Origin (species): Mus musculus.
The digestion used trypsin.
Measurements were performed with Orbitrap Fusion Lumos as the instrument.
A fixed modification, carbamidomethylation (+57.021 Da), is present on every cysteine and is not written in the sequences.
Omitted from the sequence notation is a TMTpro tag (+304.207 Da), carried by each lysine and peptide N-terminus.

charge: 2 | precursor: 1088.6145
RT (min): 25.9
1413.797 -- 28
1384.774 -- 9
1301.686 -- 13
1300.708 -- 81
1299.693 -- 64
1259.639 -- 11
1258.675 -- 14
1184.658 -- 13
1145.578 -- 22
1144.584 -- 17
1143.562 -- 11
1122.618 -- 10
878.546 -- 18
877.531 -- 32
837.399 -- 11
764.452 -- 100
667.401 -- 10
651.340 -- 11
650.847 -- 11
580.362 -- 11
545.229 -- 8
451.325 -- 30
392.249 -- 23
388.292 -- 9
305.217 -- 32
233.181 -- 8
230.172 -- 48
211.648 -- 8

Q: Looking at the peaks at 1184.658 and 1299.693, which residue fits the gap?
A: Measured gap 115.035 versus residue mass 115.027: a match to aspartate (D).

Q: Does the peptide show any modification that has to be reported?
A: No, there is none to report.

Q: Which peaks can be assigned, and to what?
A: 451.33 y(1), 580.36 y(2), 667.40 y(3), 764.45 y(4), 877.53 y(5), 392.25 b(1), 1184.66 b(5), 1299.69 b(6), 305.22 whole tag

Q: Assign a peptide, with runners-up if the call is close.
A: {"SACKEDIPSEK": 0.99}